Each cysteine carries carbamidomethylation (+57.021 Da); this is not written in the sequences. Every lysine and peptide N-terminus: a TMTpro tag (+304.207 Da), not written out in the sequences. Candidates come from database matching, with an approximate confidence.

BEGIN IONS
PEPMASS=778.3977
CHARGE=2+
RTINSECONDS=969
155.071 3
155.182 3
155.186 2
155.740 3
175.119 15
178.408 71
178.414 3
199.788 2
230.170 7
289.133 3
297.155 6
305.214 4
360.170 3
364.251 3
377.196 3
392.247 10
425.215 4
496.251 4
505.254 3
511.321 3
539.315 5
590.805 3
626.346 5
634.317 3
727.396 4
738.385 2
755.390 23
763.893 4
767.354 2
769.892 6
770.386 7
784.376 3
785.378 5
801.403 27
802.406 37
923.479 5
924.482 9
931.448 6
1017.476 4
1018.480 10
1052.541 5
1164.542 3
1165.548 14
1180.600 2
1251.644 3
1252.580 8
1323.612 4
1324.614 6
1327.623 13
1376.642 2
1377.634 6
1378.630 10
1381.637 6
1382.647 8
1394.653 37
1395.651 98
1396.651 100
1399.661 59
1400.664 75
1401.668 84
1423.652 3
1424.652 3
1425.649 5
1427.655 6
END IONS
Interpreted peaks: {"y1": 175.119, "y3": 377.196, "y4": 505.254, "y7": 801.403, "y9": 1017.476, "y10": 1164.542, "b1": 392.247, "b2": 539.315, "b3": 626.346, "b4": 755.390, "b6": 923.479, "y2-NH3": 289.133, "y3-NH3": 360.170, "y7-NH3": 784.376, "a1": 364.251, "a2": 511.321, "a4": 727.396, "whole tag": 305.214}
Best candidate: SFSEPAQQAMR
Confidence in the match: 90%
Other candidates: nothing close
Molecular formula: C60[13C]7H107N17[15N]2O21S
Precursor error: +1.5 ppm
Taxon: Homo sapiens
Neutral mass: 1554.781 Da
Termini: one end was not made by the enzyme
Residues the ladder does not order: P5-A6, A9-M10

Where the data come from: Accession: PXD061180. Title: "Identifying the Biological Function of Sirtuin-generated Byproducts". The material is from Homo sapiens. Experimental condition: strain: HCT116; material: cell lysate; extract: soluble fraction after 48-58 °C heat gradient; multiplexed treatments: water control, O-acetyl-ADP-ribose, ADP-ribose, nicotinamide, NAD, AMP (1 mM each). Cleavage enzyme: trypsin. Fragment spectra were generated by HCD and measured on Orbitrap Fusion Lumos.